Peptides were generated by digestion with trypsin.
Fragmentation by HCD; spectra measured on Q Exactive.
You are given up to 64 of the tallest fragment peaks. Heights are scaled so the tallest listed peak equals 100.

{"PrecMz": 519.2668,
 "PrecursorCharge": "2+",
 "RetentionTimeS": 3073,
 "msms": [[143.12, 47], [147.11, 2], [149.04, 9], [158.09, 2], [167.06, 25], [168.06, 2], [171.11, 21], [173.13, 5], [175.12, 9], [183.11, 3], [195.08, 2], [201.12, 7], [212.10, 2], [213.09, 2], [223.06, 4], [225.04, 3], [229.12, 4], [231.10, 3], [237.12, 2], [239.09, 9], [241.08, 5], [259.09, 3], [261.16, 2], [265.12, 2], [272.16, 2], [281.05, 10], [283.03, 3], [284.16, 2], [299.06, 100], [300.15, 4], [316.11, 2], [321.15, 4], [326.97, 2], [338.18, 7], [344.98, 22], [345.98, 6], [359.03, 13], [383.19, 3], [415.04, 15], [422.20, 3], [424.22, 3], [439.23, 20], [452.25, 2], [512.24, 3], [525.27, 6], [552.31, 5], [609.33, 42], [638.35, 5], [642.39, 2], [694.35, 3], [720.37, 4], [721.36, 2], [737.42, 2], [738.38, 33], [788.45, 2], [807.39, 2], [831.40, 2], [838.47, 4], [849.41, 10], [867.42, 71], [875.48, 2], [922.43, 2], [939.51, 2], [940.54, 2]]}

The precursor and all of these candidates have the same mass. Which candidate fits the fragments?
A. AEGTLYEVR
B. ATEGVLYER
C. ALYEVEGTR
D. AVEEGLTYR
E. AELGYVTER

D
Match counts for b and y ions: 1 for A, 1 for B, 1 for C, 9 for D and 1 for E.

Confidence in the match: 99%
Peak assignments: 143.12 [a(2)], 158.09 [y(1)-NH3], 171.11 [b(2)], 175.12 [y(1)], 201.12 [VE-CO internal], 229.12 [VE internal], 231.10 [EE-CO internal], 237.12 [TY-CO internal], 241.08 [EE-H2O internal], 259.09 [EE internal], 265.12 [TY internal], 272.16 [a(3)], 300.15 [b(3)], 316.11 [EEG internal], 321.15 [y(2)-NH3], 338.18 [y(2)], 422.20 [y(3)-NH3], 439.23 [y(3)], 552.31 [y(4)], 609.33 [y(5)], 720.37 [y(6)-H2O], 738.38 [y(6)], 849.41 [y(7)-H2O], 867.42 [y(7)]